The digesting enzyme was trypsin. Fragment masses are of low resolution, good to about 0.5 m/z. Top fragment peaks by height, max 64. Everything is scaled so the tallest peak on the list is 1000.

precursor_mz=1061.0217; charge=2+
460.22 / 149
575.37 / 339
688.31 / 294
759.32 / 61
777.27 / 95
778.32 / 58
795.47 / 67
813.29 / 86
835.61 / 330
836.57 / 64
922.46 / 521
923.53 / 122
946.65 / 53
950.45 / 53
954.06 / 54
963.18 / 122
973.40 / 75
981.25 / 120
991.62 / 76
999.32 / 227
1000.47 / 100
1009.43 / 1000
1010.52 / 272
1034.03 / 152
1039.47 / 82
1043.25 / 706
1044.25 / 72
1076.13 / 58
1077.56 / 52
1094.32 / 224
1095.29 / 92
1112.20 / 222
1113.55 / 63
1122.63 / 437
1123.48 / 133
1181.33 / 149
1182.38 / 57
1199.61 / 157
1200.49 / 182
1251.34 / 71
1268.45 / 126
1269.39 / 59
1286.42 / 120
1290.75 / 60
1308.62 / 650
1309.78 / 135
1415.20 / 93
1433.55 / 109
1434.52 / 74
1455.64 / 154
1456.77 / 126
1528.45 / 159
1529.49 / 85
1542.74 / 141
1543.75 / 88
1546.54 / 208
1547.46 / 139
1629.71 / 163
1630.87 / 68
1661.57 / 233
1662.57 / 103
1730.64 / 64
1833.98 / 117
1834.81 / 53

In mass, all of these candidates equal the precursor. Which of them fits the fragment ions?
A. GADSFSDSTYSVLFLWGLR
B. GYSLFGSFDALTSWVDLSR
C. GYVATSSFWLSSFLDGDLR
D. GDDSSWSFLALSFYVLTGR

Selected: C, GYVATSSFWLSSFLDGDLR.

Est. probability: 99%
Labelled peaks: y(4) 460.22; y(5) 575.37; y(6) 688.31; y(7) 835.61; y(8) 922.46; y(9) 1009.43; y(10) 1122.63; y(11) 1308.62; y(12) 1455.64; y(13) 1542.74; y(14) 1629.71; y(15) 1730.64; b(8) 813.29; b(9) 999.32; b(11) 1199.61; b(12) 1286.42; b(13) 1433.55; b(14) 1546.54; b(15) 1661.57; b(17) 1833.98; y(9)-H2O 991.62; y(11)-H2O 1290.75; b(8)-H2O 795.47; b(9)-H2O 981.25; b(12)-H2O 1268.45; y(7)+i 836.57; y(8)+i 923.53; b(9)+i 1000.47; y(9)+i 1010.52; y(10)+i 1123.48; b(12)-H2O+i 1269.39; y(11)+i 1309.78; b(13)+i 1434.52; y(12)+i 1456.77; y(13)+i 1543.75; b(14)+i 1547.46; y(14)+i 1630.87; b(15)+i 1662.57; b(17)+i 1834.81